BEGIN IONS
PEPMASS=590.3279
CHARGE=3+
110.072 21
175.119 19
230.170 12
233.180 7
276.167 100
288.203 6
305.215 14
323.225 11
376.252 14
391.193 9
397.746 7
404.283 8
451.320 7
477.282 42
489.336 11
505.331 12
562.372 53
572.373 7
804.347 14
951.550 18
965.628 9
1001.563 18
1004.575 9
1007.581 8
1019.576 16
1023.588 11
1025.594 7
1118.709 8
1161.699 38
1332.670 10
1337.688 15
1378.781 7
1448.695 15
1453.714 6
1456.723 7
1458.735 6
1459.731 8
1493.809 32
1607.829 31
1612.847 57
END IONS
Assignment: (+304.21)-VEK(+304.21)PGSGDDTR
ID confidence: 0.99
Mods: a TMTpro tag on the N-terminus and a TMTpro tag on K3
Precursor error: +0.4 ppm
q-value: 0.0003
Taxon: Python bivittatus
Measured neutral mass: 1767.962 Da
Order not shown by the fragments: E2-K3, P4-D8
Peak identities:
- 175.119: y1
- 276.167: y2
- 391.193: y3
- 804.347: y8
- 404.283: b1
- 965.628: b3
- 1378.781: b8
- 1493.809: b9
- 505.331: a2
- 305.215: intact tag

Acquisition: The analysed material came from Python bivittatus. Experimental condition: material: heart ventricle tissue; mixed: pooled feeding timepoints (TMT multiplex). Proteins were digested with trypsin. Recorded on Q Exactive HF-X. Where isotope peaks gave a fragment's charge, it was converted to its singly charged m/z.